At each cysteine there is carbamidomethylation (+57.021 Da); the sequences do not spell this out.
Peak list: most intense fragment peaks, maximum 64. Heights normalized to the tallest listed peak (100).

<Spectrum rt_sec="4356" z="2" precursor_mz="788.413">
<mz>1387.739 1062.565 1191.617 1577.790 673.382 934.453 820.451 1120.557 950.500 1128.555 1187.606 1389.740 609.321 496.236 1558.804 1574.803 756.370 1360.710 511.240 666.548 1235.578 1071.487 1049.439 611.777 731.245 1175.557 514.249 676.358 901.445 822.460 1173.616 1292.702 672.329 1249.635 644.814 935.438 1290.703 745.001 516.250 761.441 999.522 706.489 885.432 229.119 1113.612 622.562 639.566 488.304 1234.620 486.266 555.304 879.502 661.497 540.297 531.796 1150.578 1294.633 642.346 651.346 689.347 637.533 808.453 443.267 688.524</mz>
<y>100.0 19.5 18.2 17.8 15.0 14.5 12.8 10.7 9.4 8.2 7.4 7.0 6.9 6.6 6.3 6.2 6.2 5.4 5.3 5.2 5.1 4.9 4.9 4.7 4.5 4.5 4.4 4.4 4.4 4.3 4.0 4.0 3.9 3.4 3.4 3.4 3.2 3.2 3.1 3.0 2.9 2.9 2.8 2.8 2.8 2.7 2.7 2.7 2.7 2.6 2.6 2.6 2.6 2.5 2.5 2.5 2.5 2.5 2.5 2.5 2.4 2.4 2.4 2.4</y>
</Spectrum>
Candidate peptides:
1. STPVELEFGQVEKI (very strong)
PTMs: none
Elemental formula: C71H114N16O24
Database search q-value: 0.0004
Measured neutral mass: 1574.811 Da
Ion assignments: y12 at 1387.739, y9 at 1062.565, y10 at 1191.617, y6 at 673.382, y7 at 820.451, b11 at 1187.606, b6-H2O at 609.321, b5-H2O at 496.236, b7 at 756.370, b10-NH3 at 1071.487, b5 at 514.249, y10-H2O at 1173.616, y11 at 1290.703, b8-H2O at 885.432, internal VE at 229.119, y4 at 488.304, y9++ at 531.796

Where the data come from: Protein cleavage by trypsin. Measurements were performed with timsTOF Pro as the instrument.